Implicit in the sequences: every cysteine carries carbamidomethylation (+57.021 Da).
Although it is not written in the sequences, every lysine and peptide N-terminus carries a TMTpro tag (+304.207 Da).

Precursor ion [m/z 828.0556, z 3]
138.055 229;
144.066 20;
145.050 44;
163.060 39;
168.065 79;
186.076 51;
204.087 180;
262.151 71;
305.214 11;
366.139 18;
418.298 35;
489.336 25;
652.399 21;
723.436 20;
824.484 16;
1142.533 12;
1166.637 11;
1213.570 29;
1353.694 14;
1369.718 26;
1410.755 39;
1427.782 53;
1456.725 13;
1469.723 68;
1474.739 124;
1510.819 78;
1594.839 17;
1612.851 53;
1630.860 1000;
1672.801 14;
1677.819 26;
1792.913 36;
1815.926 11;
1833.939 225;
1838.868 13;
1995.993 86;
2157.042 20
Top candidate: LAYATIN(HexNAc2Hex4)DSR, very likely
Elemental formula: C96[13C]7H169N17[15N]2O50
Bond coverage: 6 of 9
Source protein: A-type potassium channel modulatory protein DPP6 (Dpp6, P46101)
Location: 307-316
Annotation:
138.055 229 "oxonium HexNAc fragment";
144.066 20 "oxonium HexNAc fragment";
145.050 44 "?";
163.060 39 "?";
168.065 79 "oxonium HexNAc-2H2O";
186.076 51 "oxonium HexNAc-H2O";
204.087 180 "oxonium HexNAc";
262.151 71 "y2";
305.214 11 "tag ion";
366.139 18 "oxonium HexHexNAc";
418.298 35 "b1";
489.336 25 "b2";
652.399 21 "b3";
723.436 20 "b4";
824.484 16 "b5";
1142.533 12 "?";
1166.637 11 "b8";
1213.570 29 "?";
1353.694 14 "?";
1369.718 26 "?";
1410.755 39 "?";
1427.782 53 "Y0";
1456.725 13 "?";
1469.723 68 "?";
1474.739 124 "?";
1510.819 78 "?";
1594.839 17 "?";
1612.851 53 "?";
1630.860 1000 "Y1";
1672.801 14 "?";
1677.819 26 "?";
1792.913 36 "?";
1815.926 11 "?";
1833.939 225 "Y2";
1838.868 13 "?";
1995.993 86 "Y3";
2157.042 20 "?"

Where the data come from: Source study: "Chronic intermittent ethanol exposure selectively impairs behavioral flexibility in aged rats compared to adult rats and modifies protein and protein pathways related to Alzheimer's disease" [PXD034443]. Origin (species): Rattus norvegicus. Recorded for this sample: material: hippocampus; time: young adult (8 weeks old at start); tmt mix: ethanol gavage and water gavage rats; fraction: 1. Enzyme: trypsin. Analysis was carried out on Q Exactive HF.